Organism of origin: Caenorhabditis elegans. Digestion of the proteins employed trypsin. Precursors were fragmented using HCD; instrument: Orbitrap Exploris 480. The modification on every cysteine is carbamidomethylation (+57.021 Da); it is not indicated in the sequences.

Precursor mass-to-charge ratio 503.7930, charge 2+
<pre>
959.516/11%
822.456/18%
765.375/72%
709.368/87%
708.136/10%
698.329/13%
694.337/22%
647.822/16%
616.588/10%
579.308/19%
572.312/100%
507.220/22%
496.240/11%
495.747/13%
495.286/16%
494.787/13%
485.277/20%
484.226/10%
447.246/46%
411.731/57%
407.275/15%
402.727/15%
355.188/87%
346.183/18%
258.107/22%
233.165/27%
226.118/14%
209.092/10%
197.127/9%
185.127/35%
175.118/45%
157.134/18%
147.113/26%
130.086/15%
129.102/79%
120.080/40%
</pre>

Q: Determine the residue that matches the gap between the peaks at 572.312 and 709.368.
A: The distance between the peaks is 137.056, which fits the residue mass of histidine (H), 137.059.

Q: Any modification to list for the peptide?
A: No modification to report.

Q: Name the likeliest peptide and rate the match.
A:
1. LALHSNPVR [99%]

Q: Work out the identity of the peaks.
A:
157.13	a2
175.12	y1
185.13	b2
197.13	internal PV
346.18	y6-H2O++
355.19	y6++
402.73	y7-H2O++
411.73	y7++
447.25	y8++
485.28	y4
494.79	precursor-H2O++
572.31	y5
709.37	y6
822.46	y7